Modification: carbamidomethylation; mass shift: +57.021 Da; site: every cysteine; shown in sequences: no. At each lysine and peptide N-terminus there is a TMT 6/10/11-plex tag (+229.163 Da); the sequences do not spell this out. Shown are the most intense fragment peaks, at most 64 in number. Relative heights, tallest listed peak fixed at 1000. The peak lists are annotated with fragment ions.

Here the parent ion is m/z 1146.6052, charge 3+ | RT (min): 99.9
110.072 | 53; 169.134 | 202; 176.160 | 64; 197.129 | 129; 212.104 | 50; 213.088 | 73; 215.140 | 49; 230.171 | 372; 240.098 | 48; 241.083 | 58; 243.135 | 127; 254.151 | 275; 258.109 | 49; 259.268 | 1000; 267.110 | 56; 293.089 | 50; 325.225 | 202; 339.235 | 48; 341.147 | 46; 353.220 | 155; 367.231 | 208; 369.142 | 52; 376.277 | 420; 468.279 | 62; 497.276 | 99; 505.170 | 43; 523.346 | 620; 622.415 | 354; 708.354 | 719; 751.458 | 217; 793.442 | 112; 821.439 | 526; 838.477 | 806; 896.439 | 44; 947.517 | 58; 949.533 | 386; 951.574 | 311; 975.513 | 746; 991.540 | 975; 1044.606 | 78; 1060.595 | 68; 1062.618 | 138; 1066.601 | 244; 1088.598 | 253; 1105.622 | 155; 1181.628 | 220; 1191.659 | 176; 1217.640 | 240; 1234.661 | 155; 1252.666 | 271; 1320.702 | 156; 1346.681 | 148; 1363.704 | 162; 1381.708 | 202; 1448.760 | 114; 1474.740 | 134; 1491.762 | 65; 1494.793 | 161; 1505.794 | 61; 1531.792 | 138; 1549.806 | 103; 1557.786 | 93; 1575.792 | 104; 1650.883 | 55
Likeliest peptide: no peptide assigned
Observed mass: 3436.794 Da

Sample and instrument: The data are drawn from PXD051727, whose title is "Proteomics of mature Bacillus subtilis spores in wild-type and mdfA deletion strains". Taxon: Bacillus subtilis PY79. Conditions of this sample: strain: PY79; material: mature spores; extract: high pH reversed-phase peptide fraction; fraction: 2. Peptides were generated by digestion with trypsin. Measurements were performed with Orbitrap Fusion as the instrument.